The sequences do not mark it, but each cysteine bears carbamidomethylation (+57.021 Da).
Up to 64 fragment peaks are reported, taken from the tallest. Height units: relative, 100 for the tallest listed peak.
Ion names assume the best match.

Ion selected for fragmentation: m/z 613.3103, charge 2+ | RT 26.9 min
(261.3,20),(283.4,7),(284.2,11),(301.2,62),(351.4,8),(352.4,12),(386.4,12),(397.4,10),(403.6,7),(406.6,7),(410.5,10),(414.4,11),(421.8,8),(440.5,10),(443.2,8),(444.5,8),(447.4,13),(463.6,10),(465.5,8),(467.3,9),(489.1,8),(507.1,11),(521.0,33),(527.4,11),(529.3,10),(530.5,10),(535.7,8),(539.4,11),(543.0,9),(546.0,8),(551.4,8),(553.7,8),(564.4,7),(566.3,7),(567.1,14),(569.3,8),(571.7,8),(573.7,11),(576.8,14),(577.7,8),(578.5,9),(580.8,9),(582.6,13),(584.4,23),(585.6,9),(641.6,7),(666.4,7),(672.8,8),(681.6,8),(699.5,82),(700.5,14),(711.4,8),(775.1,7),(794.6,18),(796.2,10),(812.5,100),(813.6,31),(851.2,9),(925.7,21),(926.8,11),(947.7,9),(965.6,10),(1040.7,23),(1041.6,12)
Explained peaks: 261.3: y3 | 284.2: b3-17 | 301.2: b3 | 386.4: a4 | 397.4: b4-17 | 414.4: b4 | 447.4: y5 | 463.6: y9(2+) | 521.0: y10(2+) | 527.4: b5 | 566.3: y6-18 | 584.4: y6 | 681.6: y7-18 | 699.5: y7 | 700.5: y7 iso1 | 794.6: y8-18 | 812.5: y8 | 813.6: y8 iso1 | 925.7: y9 | 926.8: y9 iso1 | 947.7: b9-18 | 965.6: b9 | 1040.7: y10 | 1041.6: y10 iso1
Top hit: GQDIIDHSVGGK
Confidence in the match: 99%
Chemical formula: C51H84N16O19
Monoisotopic mass: 1224.6099 Da
Precursor error: -3.1 ppm
Backbone bonds with an ion: 7 of 11
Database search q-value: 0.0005
Protein: G/T mismatch-specific thymine DNA glycosylase (Tdg, Q9V4D8)
Residues: 1099-1110
Taxon: Drosophila melanogaster
Neutral mass: 1224.606 Da

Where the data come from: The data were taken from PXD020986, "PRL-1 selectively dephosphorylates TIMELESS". The specimen is from Drosophila melanogaster. Conditions of this sample: strain: S2; material: cells, immunoprecipitated gel band. Protease: trypsin. Measured on LTQ Orbitrap Elite (CID). Fragment masses are of low resolution, good to about 0.5 m/z.